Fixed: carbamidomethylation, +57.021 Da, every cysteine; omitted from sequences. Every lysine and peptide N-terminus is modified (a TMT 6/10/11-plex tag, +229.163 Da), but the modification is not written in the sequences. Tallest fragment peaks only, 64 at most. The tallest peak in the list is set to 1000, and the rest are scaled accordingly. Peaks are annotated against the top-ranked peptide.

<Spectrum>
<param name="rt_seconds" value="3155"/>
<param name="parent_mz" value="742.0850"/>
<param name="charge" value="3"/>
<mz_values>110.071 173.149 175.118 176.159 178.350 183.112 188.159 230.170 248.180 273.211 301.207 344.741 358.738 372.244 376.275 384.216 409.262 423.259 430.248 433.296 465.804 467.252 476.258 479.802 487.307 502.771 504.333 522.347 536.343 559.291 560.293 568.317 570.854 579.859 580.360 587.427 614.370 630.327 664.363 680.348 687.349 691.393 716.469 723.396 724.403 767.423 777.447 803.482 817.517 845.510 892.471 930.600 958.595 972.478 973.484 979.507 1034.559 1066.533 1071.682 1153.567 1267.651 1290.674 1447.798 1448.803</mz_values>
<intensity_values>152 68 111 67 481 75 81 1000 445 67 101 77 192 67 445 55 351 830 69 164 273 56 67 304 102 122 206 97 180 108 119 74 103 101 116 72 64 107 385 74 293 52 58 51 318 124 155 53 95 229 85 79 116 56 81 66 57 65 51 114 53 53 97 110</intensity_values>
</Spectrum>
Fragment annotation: 230.170: intact tag; 358.738: b2++; 376.275: y1; 423.259: b3++; 479.802: b4++; 487.307: y2-NH3; 504.333: y2; 536.343: b5++; 570.854: b6-H2O++; 579.859: b6++; 580.360: b6++ isotope; 587.427: b1; 614.370: b7-H2O++; 664.363: y3; 716.469: b2; 724.403: b9++; 777.447: y4; 817.517: a3; 845.510: b3; 892.471: y5; 930.600: a4; 958.595: b4; 979.507: y6; 1066.533: y7; 1071.682: b5; 1153.567: y8; 1447.798: b9; 1448.803: b9 isotope
Leading candidate: KEEILSSSDICQK
Chance of being right: 0.99
Modified residues: only the fixed ones | Elemental formula: C87[13C]12H169N20[15N]3O31S | Calculated mass: 2223.2389 Da | Precursor error: -2.6 ppm | Bond coverage: 12 of 12 | Protein: Mismatch repair endonuclease PMS2 (PMS2, P54278) | Position in protein: 581-593 | Organism: Homo sapiens

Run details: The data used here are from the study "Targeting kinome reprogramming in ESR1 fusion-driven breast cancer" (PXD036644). Species in the dataset: Homo sapiens and Mus musculus. Protease used: trypsin. Precursors were fragmented using HCD; instrument: LTQ Orbitrap.